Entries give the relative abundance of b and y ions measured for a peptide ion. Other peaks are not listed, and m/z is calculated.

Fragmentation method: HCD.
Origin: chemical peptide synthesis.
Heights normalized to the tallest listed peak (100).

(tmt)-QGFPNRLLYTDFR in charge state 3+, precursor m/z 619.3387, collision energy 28
```
- 120.081=1 "immonium F"
- 175.119=3 "y1"
- 322.187=72 "y2"
- 358.229=2 "b1"
- 465.261=3 "b6²⁺"
- 562.319=3 "b3"
- 578.345=2 "b8²⁺"
- 659.877=1 "b9²⁺"
- 701.325=2 "y5"
- 749.894=1 "y12²⁺"
- 767.914=100 "b11²⁺"
- 814.409=2 "y6"
- 841.449=2 "b12²⁺"
```

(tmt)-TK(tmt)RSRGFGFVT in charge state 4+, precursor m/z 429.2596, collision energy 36
```
- 120.066=50 "y1"
- 219.134=3 "y2"
- 331.218=7 "b1"
- 344.742=1 "b2²⁺"
- 363.242=4 "b5³⁺"
- 382.249=2 "b6³⁺"
- 422.792=1 "b3²⁺"
- 431.271=6 "b7³⁺"
- 450.279=100 "b8³⁺"
- 466.308=1 "b4²⁺"
- 499.301=67 "b9³⁺"
- 532.324=4 "b10³⁺"
- 674.914=11 "b8²⁺"
- 748.449=6 "b9²⁺"
```

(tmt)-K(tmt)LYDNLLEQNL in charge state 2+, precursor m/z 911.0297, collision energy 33
```
- 132.102=4 "y1"
- 246.145=12 "y2"
- 374.203=9 "y3"
- 503.246=3 "y4"
- 546.826=39 "b5²⁺"
- 587.428=11 "b1"
- 603.368=90 "b6²⁺"
- 616.330=1 "y5"
- 659.910=82 "b7²⁺"
- 700.512=6 "b2"
- 724.432=100 "b8²⁺"
- 788.461=61 "b9²⁺"
- 845.482=35 "b10²⁺"
- 863.576=5 "b3"
- 978.602=15 "b4"
- 1092.645=10 "b5"
- 1205.729=14 "b6"
- 1318.813=14 "b7"
- 1447.856=13 "b8"
- 1575.915=2 "b9"
```

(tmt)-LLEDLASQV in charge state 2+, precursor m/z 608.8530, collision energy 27
```
- 246.145=23 "y2"
- 333.177=19 "y3"
- 343.254=3 "b1"
- 404.214=4 "y4"
- 456.338=4 "b2"
- 585.381=7 "b3"
- 700.408=58 "b4"
- 813.492=71 "b5"
- 884.529=100 "b6"
- 971.561=45 "b7"
- 1099.620=5 "b8"
```

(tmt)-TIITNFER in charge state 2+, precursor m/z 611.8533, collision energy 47
```
- 175.119=100 "y1"
- 304.162=10 "y2"
- 331.218=77 "b1"
- 444.302=91 "b2"
- 451.230=8 "y3"
- 557.386=45 "b3"
- 658.434=32 "b4"
- 666.321=6 "y5"
- 772.477=20 "b5"
- 779.405=9 "y6"
- 892.489=8 "y7"
```

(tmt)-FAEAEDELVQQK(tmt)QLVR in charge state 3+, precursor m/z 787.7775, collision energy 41
```
- 175.119=100 "y1"
- 258.169=2 "y4²⁺"
- 274.187=15 "y2"
- 377.239=82 "b1"
- 387.271=14 "y3"
- 436.798=3 "y5²⁺"
- 448.276=49 "b2"
- 500.827=3 "y6²⁺"
- 515.330=21 "y4"
- 564.856=7 "y7²⁺"
- 577.318=91 "b3"
- 614.390=22 "y8²⁺"
- 648.355=51 "b4"
- 670.932=7 "y9²⁺"
- 735.454=9 "y10²⁺"
- 777.398=33 "b5"
- 792.967=2 "y11²⁺"
- 872.588=10 "y5"
- 892.425=85 "b6"
- 893.007=4 "y13²⁺"
- 924.001=2 "b12²⁺"
- 1000.646=10 "y6"
- 1021.468=65 "b7"
- 1094.107=5 "b15²⁺"
- 1128.705=19 "y7"
- 1134.552=19 "b8"
- 1227.773=13 "y8"
- 1233.620=8 "b9"
- 1340.858=4 "y9"
- 1361.679=1 "b10"
- 1469.900=4 "y10"
- 1584.927=2 "y11"
```

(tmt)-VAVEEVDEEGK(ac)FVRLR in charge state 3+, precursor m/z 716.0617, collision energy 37
```
- 175.119=62 "y1"
- 288.203=16 "y2"
- 329.239=32 "b1"
- 400.276=31 "b2"
- 459.288=48 "y7²⁺"
- 499.344=42 "b3"
- 523.809=30 "y8²⁺"
- 543.373=12 "y4"
- 588.330=100 "y9²⁺"
- 628.387=39 "b4"
- 695.378=17 "y11²⁺"
- 757.429=78 "b5"
- 759.899=11 "y12²⁺"
- 856.498=12 "b6"
- 909.473=22 "y15²⁺"
- 917.568=11 "y7"
- 929.991=14 "b14²⁺"
- 971.525=46 "b7"
- 986.533=11 "b15²⁺"
- 1100.567=12 "b8"
```

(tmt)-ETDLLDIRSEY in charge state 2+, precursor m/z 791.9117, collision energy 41
```
- 182.081=6 "y1"
- 359.213=27 "b1"
- 398.156=2 "y3"
- 460.260=9 "b2"
- 554.257=7 "y4"
- 575.287=80 "b3"
- 593.337=3 "b8²⁺"
- 667.341=100 "y5"
- 688.371=33 "b4"
- 701.375=1 "b10²⁺"
- 782.368=3 "y6"
- 801.456=11 "b5"
- 895.452=2 "y7"
- 916.482=44 "b6"
- 1008.536=11 "y8"
- 1029.567=2 "b7"
- 1123.563=1 "y9"
- 1224.611=2 "y10"
```

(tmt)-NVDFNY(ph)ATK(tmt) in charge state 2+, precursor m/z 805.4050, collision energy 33
```
- 344.213=59 "b1"
- 376.276=47 "y1"
- 443.282=43 "b2"
- 477.323=22 "y2"
- 526.754=1 "y6²⁺"
- 548.361=20 "y3"
- 558.308=100 "b3"
- 705.377=16 "b4"
- 791.390=13 "y4"
- 819.420=17 "b5"
- 905.433=14 "y5"
- 1052.502=38 "y6"
- 1062.449=7 "b6"
- 1133.487=9 "b7"
- 1167.528=18 "y7"
- 1234.534=4 "b8"
- 1266.597=9 "y8"
```

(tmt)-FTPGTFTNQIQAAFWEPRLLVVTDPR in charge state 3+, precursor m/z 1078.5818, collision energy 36
```
- 175.119=12 "y1"
- 272.172=100 "y2"
- 377.239=9 "b1"
- 478.286=11 "b2"
- 632.361=1 "b4"
- 733.408=2 "b5"
- 880.477=2 "b6"
- 981.524=1 "b7"
- 1095.567=1 "b8"
- 1223.626=2 "b9"
- 1336.710=2 "b10"
- 1464.768=1 "b11"
- 1481.787=19 "b24²⁺"
```

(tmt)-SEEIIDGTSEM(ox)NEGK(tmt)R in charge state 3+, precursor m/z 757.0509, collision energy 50
```
- 175.119=28 "y1"
- 295.203=7 "y3²⁺"
- 317.202=21 "b1"
- 359.724=1 "y4²⁺"
- 416.746=2 "y5²⁺"
- 446.245=42 "b2"
- 575.287=100 "b3"
- 589.398=6 "y3"
- 688.371=36 "b4"
- 718.441=1 "y4"
- 801.456=7 "b5"
- 832.484=2 "y5"
- 916.482=10 "b6"
- 973.504=3 "b7"
```

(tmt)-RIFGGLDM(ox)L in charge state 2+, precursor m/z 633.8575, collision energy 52
```
- 132.102=46 "y1"
- 279.137=6 "y2"
- 352.226=29 "b4²⁺"
- 380.737=87 "b5²⁺"
- 386.271=100 "b1"
- 437.279=21 "b6²⁺"
- 494.793=67 "b7²⁺"
- 499.355=8 "b2"
- 646.424=7 "b3"
- 703.445=21 "b4"
- 760.467=58 "b5"
- 873.551=8 "b6"
- 988.578=15 "b7"
```

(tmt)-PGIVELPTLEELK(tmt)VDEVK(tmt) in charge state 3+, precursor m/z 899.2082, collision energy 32
```
- 376.276=100 "y1"
- 497.328=100 "b3"
- 604.387=100 "y3"
- 644.916=50 "y7²⁺"
- 719.414=50 "y4"
- 725.440=100 "b5"
- 838.524=100 "b6"
- 929.551=100 "y12²⁺"
- 939.571=100 "b13²⁺"
- 986.093=50 "y13²⁺"
- 1046.619=100 "b15²⁺"
- 1050.614=50 "y14²⁺"
- 1100.148=100 "y15²⁺"
```

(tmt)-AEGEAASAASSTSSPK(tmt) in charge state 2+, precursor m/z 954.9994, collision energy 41
```
- 301.207=23 "b1"
- 376.276=19 "y1"
- 430.250=28 "b2"
- 473.328=100 "y2"
- 487.271=12 "b3"
- 560.361=19 "y3"
- 616.314=48 "b4"
- 647.393=13 "y4"
- 687.351=36 "b5"
- 748.440=8 "y5"
- 758.388=27 "b6"
- 835.472=7 "y6"
- 845.420=22 "b7"
- 916.457=16 "b8"
- 922.504=8 "y7"
- 987.494=11 "b9"
- 993.541=6 "y8"
- 1064.578=5 "y9"
- 1074.526=5 "b10"
- 1151.611=6 "y10"
- 1161.558=4 "b11"
- 1222.648=4 "y11"
- 1293.685=2 "y12"
```